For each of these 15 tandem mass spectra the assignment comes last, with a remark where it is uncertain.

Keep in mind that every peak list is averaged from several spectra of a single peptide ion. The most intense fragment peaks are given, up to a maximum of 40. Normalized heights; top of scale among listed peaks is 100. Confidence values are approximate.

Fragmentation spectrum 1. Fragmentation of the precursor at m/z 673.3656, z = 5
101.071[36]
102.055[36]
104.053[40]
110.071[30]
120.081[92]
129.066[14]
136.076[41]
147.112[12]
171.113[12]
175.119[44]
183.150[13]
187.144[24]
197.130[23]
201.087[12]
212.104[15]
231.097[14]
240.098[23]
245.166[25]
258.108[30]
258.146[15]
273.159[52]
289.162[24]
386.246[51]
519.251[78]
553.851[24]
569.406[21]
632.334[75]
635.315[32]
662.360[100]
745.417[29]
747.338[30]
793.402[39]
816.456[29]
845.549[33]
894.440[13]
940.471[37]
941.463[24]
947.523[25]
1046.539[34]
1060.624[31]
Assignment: VGTLPSHLAALMQTNIN(deam)VQTLLTEAILTENR (tentative); else VGTLPSHLAALMQTN(deam)INVQTLLTEAILTENR (tentative)
The doubt is over which residue is modified.
Species: Escherichia coli
Ion assignments (best match): y4 (519.25) | y5 (632.33) | y1 (175.12) | imm M (104.05) | imm E (102.06) | imm Q (101.07) | y9 (1046.54) | b11 (1060.62) | imm H (110.07) | y7 (816.46) | y6 (745.42) | b10 (947.52) | y2 (289.16) | b3 (258.15)

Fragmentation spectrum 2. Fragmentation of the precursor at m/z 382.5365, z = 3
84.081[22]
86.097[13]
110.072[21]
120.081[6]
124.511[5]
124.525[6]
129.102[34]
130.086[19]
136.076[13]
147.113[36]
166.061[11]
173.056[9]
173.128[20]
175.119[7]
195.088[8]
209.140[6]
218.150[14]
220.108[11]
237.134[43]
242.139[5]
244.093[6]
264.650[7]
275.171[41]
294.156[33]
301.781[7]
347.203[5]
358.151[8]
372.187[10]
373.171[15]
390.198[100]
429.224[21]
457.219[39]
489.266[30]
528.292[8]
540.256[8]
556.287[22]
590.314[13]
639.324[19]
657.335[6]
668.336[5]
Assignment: VHGYVTVN(deam)GAK (confident)
Matched intensity: 85%
Bonds covered: 9 of 10
Species: Escherichia coli
Order not fixed by the main ion series: V1-H2
Ion assignments: y4 (390.20) | b2 (237.13) | y3 (275.17) | b4 (457.22) | y1 (147.11) | y1-H2O (129.10) | b3 (294.16) | y5 (489.27) | imm K-NH3 (84.08) | b5 (556.29) | imm H (110.07) | a4 (429.22) | y1-NH3 (130.09) | b6-H2O (639.32) | y4-NH3 (373.17) | y2 (218.15) | y6 (590.31) | imm Y (136.08) | b4-H2O^2 (220.11) | y4-H2O (372.19) | int. N(deam)G (173.06) | int. HGY (358.15) | int. HG (195.09) | a5 (528.29) | b6 (657.34) | int. N(deam)GA (244.09) | a2 (209.14)

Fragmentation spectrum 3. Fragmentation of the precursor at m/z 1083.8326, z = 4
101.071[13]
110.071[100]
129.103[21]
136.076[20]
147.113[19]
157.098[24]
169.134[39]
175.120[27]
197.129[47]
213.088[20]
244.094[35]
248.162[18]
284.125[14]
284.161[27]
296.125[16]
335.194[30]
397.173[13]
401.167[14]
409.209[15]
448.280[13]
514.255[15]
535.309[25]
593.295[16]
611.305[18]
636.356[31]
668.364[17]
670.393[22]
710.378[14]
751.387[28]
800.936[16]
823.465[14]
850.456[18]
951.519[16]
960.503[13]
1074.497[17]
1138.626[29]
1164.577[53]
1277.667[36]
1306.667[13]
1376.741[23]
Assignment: VPSPETVIQLGDLLHLVGQPADLHNAQLVIGQEVDTSLSTK (fairly confident)
Matched intensity: 72%
Bonds covered: 17 of 40
Order not fixed by the main ion series: V1-P2, P4-T6, L10-L28, G31-E33
Ion assignments: imm H (110.07) | y11 (1164.58) | b2 (197.13) | a2 (169.13) | y12 (1277.67) | y6 (636.36) | y3 (335.19) | y7 (751.39) | b3 (284.16) | y5 (535.31) | int. VG (157.10) | y13 (1376.74) | y1-H2O (129.10) | y1 (147.11) | y2 (248.16) | b6 (611.31) | y8 (850.46) | int. PETVIQ (668.36) | b9 (951.52) | y15-NH3^2 (800.94) | b6-H2O (593.30) | int. PAD (284.13) | b7 (710.38) | b8 (823.47) | imm Q (101.07) | y4 (448.28)

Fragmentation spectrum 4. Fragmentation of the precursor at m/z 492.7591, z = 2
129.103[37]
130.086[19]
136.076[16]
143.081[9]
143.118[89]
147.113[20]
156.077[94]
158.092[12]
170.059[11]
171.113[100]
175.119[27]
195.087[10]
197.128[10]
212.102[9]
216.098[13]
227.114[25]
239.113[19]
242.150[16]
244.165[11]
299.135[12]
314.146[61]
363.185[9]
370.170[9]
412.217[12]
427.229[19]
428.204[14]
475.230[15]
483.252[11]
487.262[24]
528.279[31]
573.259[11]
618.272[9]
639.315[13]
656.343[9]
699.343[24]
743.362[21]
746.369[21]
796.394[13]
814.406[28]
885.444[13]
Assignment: VAASQTISAH (confident)
Matched intensity: 61%
Bonds covered: 9 of 9
Species: Escherichia coli
Order not fixed by the main ion series: none
Ion assignments: b2 (171.11) | y1 (156.08) | a2 (143.12) | y3 (314.15) | y5 (528.28) | y8 (814.41) | y2 (227.11) | y7 (743.36) | y4 (427.23) | b3 (242.15) | y6-NH3 (639.32) | int. SQ (216.10) | y8-H2O (796.39) | y9 (885.44) | y6 (656.34) | int. AA (143.08) | y7-H2O^2 (363.19)

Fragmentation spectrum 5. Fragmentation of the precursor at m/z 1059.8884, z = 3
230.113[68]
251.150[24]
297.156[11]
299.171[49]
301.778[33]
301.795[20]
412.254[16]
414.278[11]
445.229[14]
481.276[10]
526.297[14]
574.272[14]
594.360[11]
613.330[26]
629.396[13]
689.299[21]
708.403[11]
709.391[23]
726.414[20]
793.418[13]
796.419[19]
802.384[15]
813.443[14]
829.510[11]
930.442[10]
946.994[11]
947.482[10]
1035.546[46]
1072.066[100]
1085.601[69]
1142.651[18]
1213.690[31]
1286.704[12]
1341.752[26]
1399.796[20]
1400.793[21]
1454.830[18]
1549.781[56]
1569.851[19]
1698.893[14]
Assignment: VAANVAMLMRLHGN(deam)EDLQANAQTVLEVLR (leaning); else VAAN(deam)VAMLMRLHGNEDLQANAQTVLEVLR (doubtful)
The doubt is over which residue is modified.
Ion assignments (best match): y11 (1213.69) | y12 (1341.75) | y14 (1569.85) | y13 (1454.83) | y10 (1142.65) | y15 (1698.89) | b6 (526.30) | y5 (629.40) | y7 (829.51)

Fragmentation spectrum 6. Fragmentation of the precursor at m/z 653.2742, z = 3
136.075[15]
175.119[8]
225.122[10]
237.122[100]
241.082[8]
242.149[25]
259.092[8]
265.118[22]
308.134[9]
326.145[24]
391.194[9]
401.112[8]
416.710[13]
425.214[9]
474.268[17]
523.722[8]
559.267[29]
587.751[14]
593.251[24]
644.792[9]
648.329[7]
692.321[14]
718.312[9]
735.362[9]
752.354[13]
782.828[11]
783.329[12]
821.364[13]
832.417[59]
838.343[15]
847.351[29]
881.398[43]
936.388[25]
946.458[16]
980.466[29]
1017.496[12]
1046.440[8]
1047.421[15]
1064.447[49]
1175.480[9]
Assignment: TYEEEC(cam)EANPSTDREK (confident)
Matched intensity: 45%
Bonds covered: 8 of 15
Species: Escherichia coli
Order not fixed by the main ion series: T1-Y2, E5-E7, T12-K16
Ion assignments: a2 (237.12) | y7 (832.42) | y14^2 (847.35) | b2 (265.12) | y8 (946.46) | y14-H2O^2 (838.34) | imm Y (136.08) | y7^2 (416.71) | y9 (1017.50) | y13^2+i (783.33) | y13^2 (782.83) | y12^2 (718.31) | y6 (735.36) | int. EE-H2O (241.08) | int. EE (259.09) | y5 (648.33)

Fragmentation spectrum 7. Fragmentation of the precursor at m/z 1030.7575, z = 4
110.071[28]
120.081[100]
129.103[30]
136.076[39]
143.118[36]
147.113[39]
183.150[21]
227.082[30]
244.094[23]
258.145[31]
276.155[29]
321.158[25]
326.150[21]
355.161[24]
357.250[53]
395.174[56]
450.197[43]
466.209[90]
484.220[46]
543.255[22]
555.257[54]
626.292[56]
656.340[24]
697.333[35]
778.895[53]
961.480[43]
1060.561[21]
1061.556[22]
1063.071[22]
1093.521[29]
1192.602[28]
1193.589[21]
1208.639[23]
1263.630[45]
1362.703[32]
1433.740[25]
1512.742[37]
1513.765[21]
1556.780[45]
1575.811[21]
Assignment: VGGGSNAIGMFADFINETDVGLIGVEPGGHGIETGEHGAPLK (tentative)
Ion assignments: imm F (120.08) | int. EHGA (395.17) | y3 (357.25) | y16^2 (778.90) | y16 (1556.78) | y1 (147.11) | a2 (129.10) | imm H (110.07) | b8 (656.34) | y12 (1208.64) | y22^2 (1063.07) | b7 (543.26)

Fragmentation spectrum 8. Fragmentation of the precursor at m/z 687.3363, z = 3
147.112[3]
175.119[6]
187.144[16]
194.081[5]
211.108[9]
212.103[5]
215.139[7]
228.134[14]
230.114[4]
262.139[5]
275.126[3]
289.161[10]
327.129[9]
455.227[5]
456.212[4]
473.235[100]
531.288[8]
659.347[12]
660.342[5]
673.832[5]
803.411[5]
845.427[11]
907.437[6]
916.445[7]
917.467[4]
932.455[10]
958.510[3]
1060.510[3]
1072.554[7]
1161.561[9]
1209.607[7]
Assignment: VQEQLDHHN(deam)LWQLENR (tentative); else VQEQ(deam)LDHHNLWQLENR (doubtful)
The doubt is over which residue is modified.
Species: Escherichia coli
Ion assignments (best match): b2 (228.13) | y5 (659.35) | y6 (845.43) | y2 (289.16) | b2-NH3 (211.11) | y4 (531.29) | y1 (175.12) | y5+i (660.34) | y7 (958.51)

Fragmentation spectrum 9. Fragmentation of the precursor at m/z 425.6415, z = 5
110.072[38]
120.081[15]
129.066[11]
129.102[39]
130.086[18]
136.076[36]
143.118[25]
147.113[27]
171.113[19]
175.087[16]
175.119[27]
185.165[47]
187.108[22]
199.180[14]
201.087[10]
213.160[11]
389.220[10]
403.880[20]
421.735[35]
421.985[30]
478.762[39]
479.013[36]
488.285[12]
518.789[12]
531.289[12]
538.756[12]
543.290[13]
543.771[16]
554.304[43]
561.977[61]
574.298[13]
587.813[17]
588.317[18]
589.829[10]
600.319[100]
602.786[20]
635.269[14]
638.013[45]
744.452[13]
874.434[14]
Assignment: VILDSRPVHAARPHSEAIR (fairly confident)
Matched intensity: 40%
Bonds covered: 7 of 18
Species: Escherichia coli
Order not fixed by the main ion series: V1-I2, S5-H9, A11-S15, E16-I18
Ion assignments: y16^3 (600.32) | y15^3 (561.98) | a2 (185.17) | y17^3 (638.01) | y10^2 (554.30) | imm H (110.07) | y1 (175.12) | y9^2 (518.79) | y4 (488.29) | b2 (213.16)

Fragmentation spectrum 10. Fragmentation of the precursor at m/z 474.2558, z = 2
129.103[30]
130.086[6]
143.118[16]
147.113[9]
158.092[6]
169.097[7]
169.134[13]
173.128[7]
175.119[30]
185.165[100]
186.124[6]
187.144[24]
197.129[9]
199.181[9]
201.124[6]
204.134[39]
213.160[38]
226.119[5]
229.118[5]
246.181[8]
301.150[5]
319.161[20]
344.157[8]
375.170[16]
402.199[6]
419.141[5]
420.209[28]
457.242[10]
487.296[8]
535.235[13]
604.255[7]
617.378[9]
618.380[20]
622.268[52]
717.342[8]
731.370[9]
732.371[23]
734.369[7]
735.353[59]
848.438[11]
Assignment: VLISDTDGK (confident)
Matched intensity: 65%
Bonds covered: 8 of 8
Species: Escherichia coli
Order not fixed by the main ion series: none
Ion assignments: a2 (185.17) | y7 (735.35) | y6 (622.27) | y2 (204.13) | b2 (213.16) | y1-H2O (129.10) | y4 (420.21) | y3 (319.16) | y5 (535.24) | y8 (848.44) | y1 (147.11) | y7-H2O (717.34) | int. IS-CO (173.13) | y6-H2O (604.26) | y4-H2O (402.20) | int. IS (201.12) | y2-H2O (186.12) | y1-NH3 (130.09) | int. SDTD (419.14) | y3-H2O (301.15)

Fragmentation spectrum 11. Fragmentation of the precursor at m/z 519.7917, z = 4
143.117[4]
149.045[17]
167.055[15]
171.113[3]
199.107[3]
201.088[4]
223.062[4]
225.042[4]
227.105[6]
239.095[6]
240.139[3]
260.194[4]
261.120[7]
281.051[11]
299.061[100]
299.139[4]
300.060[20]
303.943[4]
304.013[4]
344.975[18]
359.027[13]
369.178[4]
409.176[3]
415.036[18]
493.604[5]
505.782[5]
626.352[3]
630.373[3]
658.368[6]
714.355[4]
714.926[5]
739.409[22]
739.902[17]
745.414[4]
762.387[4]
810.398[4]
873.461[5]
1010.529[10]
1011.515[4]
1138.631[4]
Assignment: VAESVIPEIKHQDEVRVK (fairly confident)
Matched intensity: 22%
Bonds covered: 8 of 17
Species: Escherichia coli
Order not fixed by the main ion series: V1-A2, E3-I6, P7-E8, E14-K18
Ion assignments: y12^2 (739.41) | y12^2+i (739.90) | y8 (1010.53) | y7 (873.46) | y8^2 (505.78) | y9 (1138.63) | y6 (745.41) | a2 (143.12) | b4-H2O (369.18) | y10^2 (626.35) | b2 (171.11) | y5 (630.37)

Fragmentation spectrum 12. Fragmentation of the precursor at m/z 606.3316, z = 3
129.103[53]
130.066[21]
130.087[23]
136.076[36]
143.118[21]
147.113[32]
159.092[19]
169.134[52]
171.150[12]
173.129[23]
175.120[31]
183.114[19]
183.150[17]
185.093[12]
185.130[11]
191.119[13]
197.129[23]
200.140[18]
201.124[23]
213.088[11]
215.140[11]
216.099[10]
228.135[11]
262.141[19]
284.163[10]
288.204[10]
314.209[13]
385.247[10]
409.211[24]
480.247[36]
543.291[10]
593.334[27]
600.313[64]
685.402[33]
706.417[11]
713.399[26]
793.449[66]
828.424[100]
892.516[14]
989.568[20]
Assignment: VRDATGIDPVSLIAFDK (confident)
Matched intensity: 77%
Bonds covered: 12 of 16
Species: Escherichia coli
Order not fixed by the main ion series: V1-T5
Ion assignments: b8 (828.42) | y7 (793.45) | b6 (600.31) | y1-H2O (129.10) | int. PV-CO (169.13) | y4 (480.25) | a7 (685.40) | y1 (147.11) | y5 (593.33) | b7 (713.40) | y3 (409.21) | int. PV (197.13) | int. SL (201.12) | int. SL-CO (173.13) | y1-NH3 (130.09) | y9 (989.57) | y2 (262.14) | int. SL-H2O (183.11) | y8 (892.52) | int. SLI (314.21) | int. DP-CO (185.09) | int. DP (213.09) | int. IA (185.13) | y6 (706.42) | int. PVS (284.16) | int. SLIA (385.25) | b5 (543.29)

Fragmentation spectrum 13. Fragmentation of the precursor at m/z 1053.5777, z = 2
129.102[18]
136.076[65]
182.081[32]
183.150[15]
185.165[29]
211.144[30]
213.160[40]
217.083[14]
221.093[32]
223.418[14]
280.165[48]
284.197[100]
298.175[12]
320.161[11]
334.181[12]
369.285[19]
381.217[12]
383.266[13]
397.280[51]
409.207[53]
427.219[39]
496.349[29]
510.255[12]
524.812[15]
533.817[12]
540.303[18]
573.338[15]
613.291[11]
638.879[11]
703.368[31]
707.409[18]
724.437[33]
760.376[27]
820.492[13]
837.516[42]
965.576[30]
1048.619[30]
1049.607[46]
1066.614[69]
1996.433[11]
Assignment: VIALVNNLGATPLSELYGVY (fairly confident)
Matched intensity: 74%
Bonds covered: 8 of 19
Species: Escherichia coli
Order not fixed by the main ion series: V1-I2, G9-A10, T11-V19
Ion assignments: b3 (284.20) | imm Y (136.08) | b4 (397.28) | int. PLS-H2O (280.17) | b11-NH3 (1049.61) | b8 (837.52) | b2 (213.16) | int. PLSE (427.22) | b7 (724.44) | y1 (182.08) | int. YG (221.09) | int. PLSELY (703.37) | b10 (965.58) | int. PL (211.14) | b11-H2O (1048.62) | a2 (185.17) | b5 (496.35) | a4 (369.29) | int. PLSEL (540.30) | b7-NH3 (707.41) | int. PL-CO (183.15) | int. SE (217.08) | b8-NH3 (820.49) | int. PLS (298.18) | int. LYG (334.18) | y3-H2O (320.16)

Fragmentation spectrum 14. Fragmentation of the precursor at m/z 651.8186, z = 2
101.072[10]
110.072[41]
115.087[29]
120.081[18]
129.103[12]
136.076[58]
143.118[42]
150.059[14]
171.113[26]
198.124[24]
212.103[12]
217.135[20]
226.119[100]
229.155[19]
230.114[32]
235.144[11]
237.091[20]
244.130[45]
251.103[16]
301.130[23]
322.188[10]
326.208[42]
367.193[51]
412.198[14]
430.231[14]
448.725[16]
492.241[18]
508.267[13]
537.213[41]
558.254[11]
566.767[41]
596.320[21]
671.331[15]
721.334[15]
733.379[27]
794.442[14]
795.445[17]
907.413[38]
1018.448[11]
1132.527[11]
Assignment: VAPQWAIHYSM (confident)
Matched intensity: 46%
Bonds covered: 6 of 10
Order not fixed by the main ion series: V1-A2, P3-Q4, A6-I7, H8-Y9
Ion assignments: imm Y (136.08) | a2 (143.12) | imm H (110.07) | y9^2 (566.77) | y4 (537.21) | y7 (907.41) | int. PQWAIH (733.38) | b2 (171.11) | int. PQWAI (596.32) | y2 (237.09) | y6 (721.33) | y1 (150.06) | int. PQW (412.20) | int. WAIH (508.27) | y9-NH3^2 (558.25) | y9 (1132.53) | y8-NH3 (1018.45) | imm Q (101.07) | int. AIH (322.19)

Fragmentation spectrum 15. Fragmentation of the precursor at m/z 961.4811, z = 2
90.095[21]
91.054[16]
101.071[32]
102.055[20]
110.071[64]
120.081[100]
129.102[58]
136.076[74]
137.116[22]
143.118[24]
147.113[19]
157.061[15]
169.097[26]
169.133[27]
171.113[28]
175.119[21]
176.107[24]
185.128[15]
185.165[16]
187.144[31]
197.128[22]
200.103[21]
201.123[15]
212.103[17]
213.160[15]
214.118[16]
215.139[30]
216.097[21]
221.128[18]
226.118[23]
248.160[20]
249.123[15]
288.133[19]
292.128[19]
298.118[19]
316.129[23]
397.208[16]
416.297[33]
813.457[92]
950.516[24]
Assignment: VGEVVEC(cam)AQHPNADKLR (fairly confident)
Matched intensity: 30%
Bonds covered: 4 of 16
Species: Escherichia coli
Order not fixed by the main ion series: V1-Q9, P11-D14, K15-L16
Ion assignments: y7 (813.46) | imm H (110.07) | a2 (129.10) | y3 (416.30) | imm Q (101.07) | y8 (950.52) | y1 (175.12) | imm E (102.06)

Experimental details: The sample was taken from Escherichia coli. Fragmentation type: HCD.